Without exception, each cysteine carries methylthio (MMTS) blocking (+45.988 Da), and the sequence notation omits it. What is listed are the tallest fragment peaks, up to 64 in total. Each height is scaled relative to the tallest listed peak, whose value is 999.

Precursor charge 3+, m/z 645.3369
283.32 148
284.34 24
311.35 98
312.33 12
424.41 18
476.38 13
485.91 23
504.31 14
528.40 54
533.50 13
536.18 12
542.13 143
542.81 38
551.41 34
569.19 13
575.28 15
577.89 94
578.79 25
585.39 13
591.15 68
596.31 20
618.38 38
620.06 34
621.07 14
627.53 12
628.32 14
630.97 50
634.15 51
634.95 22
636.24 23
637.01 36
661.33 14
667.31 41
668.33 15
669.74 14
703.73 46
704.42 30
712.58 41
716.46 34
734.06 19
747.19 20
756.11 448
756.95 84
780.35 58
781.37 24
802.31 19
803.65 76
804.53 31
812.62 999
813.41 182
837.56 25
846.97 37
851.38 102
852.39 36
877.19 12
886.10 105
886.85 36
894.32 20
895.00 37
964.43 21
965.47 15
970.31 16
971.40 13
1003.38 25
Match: YFLSQGHHIALAQSYAK
Assignment confidence: 99%
Elemental formula: C90H132N24O24; Calculated monoisotopic mass: 1932.9846 Da; Precursor mass error: +2.2 ppm; Cleavages seen: 10 of 16; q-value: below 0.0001; Protein match: Aspartate aminotransferase (BEMITA_LOCUS7115, A0A7S5HFZ1); Location: 262-278; Organism: Bemisia tabaci; Neutral mass: 1932.989 Da
Peaks accounted for: y6 = 667.31 | y7 +L = 780.35 | y8 +A = 851.38 | y9 +I = 964.43 | y10²⁺ +H = 551.41 | y11²⁺ +H = 620.06 | y13²⁺ +QG = 712.58 | y14²⁺ +S = 756.11 | y15²⁺ +L = 812.62 | y16²⁺ +F = 886.10 | b8²⁺ = 485.91 | b10²⁺ +IA = 577.89 | b2 or b5-H2O²⁺ = 311.35 | y15³⁺ or b9²⁺ = 542.13 | y6+i = 668.33 | y7+i = 781.37 | y8+i = 852.39 | y9+i = 965.47

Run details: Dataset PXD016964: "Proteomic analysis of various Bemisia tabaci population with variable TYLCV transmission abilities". Sample: Bemisia tabaci. Conditions of this sample: material: whole adult insects; medium: cotton seedlings. The digestion used trypsin. Measurements were performed with LTQ Orbitrap Velos as the instrument. Fragment m/z values are accurate only to about 0.5.